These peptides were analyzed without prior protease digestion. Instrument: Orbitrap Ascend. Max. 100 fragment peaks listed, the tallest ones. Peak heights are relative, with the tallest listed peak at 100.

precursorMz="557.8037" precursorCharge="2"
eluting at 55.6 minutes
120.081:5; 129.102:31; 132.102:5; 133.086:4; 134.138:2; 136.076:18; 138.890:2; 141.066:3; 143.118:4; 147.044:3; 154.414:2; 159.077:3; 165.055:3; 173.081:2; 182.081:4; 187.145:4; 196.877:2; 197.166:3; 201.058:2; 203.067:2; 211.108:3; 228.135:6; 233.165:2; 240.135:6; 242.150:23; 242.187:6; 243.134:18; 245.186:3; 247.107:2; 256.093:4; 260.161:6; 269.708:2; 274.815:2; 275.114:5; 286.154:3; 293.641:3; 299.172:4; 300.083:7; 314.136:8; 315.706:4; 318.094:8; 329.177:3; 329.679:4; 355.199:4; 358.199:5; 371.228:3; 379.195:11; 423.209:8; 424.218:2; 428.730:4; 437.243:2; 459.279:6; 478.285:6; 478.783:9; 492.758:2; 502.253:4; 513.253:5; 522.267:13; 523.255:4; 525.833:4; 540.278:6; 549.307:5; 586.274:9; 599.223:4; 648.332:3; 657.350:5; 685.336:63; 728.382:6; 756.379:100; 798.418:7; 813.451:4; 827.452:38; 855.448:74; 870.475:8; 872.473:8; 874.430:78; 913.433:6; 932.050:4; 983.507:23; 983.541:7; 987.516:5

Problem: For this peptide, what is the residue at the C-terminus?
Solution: That is leucine or isoleucine (L/I).

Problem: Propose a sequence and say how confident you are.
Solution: {"REHYVAVQL": "almost certain"}

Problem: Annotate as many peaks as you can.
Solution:
ion	m/z
b6	756.379
b7	855.448
b5	685.336
a7	827.452
b8	983.507
y2-H2O	242.150
y2-NH3	243.134
immonium Y	136.076
b4	586.274
b3	423.209
y2	260.161
a6	728.382
int. VQ	228.135
y1	132.102
a5	657.350
int. AVQ	299.172
b4++	293.641
b2	286.154

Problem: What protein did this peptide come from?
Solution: A-kinase anchor protein 9 (AKAP9, Q99996), residues 2855 to 2863.

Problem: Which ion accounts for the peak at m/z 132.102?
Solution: mz=132.102; ion=y1; description=the last residue (L), charge 1+

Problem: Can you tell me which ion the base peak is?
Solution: mz=756.379; ion=b6; description=the first 6 residues (REHYVA), charge 1+